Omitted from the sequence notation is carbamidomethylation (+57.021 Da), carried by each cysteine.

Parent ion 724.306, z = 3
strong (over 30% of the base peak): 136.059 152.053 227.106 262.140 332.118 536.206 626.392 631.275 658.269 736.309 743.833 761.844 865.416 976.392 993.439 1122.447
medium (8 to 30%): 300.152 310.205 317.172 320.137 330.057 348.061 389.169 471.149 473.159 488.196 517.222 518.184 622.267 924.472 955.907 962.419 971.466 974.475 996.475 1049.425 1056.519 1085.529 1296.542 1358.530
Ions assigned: 262.140 is y(2), 736.309 is y(6), 993.439 is y(8), 1122.447 is y(9), 1296.542 is y(11), 536.206 is b(5), 962.419 is b(9), 1049.425 is b(10), 976.392 is y(8)-17, 518.184 is b(5)-18, 631.275 is b(6)-18, 658.269 is internal-PESSEQ
Shortlist:
1. EGFDSLPESSEQEDDMLDK - strong, 90%
Explained intensity: 40%
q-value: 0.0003
Stretches of unproven order: E1-S5, L6-E8, Q12-E13, D14-L17, D18-K19

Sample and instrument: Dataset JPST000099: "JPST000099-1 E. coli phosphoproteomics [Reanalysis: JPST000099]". The analysed material came from Escherichia coli. Sample details: extract: phosphopeptide enrichment. Protease used: trypsin. Instrument used: TripleTOF 5600.